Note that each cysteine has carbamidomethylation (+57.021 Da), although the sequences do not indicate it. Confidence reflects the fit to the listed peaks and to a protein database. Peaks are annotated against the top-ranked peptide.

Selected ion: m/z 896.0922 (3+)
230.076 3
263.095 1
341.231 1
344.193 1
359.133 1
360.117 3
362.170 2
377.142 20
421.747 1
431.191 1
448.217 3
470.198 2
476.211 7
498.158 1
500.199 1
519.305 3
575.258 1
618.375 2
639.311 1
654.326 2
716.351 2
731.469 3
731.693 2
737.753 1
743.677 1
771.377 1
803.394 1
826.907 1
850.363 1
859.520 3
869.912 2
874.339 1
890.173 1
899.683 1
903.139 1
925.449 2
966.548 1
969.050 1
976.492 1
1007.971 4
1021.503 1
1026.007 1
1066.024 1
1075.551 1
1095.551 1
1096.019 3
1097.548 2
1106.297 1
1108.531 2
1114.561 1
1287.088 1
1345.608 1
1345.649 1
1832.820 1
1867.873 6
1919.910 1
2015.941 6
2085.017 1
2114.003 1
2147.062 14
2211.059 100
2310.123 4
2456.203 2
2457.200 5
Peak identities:
ion	m/z
y5	519.305
y6	618.375
y7	731.469
y8	859.520
y17	1867.873
y18^2	1007.971
y19	2114.003
y20	2211.059
y21	2310.123
y22	2457.200
b2	230.076
b3	377.142
b4	476.211
y8-17^2	421.747
y17-18^2	925.449
y20-64	2147.062
b3-18	359.133
b3-17	360.117
b6-18	654.326
a4	448.217
int FVP	344.193
int DFV	362.170
Peptide call: NDFVPVFESSSNSM(+15.99)TFQIVTGLTK, carrying a sodium ion in place of a proton (+21.982 Da) at an undetermined site
Estimated probability: 40%
Measured neutral mass: 2685.255 Da

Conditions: Derived from Mus musculus. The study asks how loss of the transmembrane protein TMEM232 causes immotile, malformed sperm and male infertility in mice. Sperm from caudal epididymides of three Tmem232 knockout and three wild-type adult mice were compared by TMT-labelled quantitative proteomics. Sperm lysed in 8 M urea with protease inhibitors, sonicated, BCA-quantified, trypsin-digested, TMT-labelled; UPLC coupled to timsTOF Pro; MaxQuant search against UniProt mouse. Sample details: material: sperm from caudal epididymis; time: 8 weeks old; multiplexed genotypes: Tmem232 knockout and wild type. Protein digestion was performed with trypsin. The measurements were made on timsTOF Pro. The peak lists were processed by MaxQuant, which moves fragments of known charge to their 1+ m/z.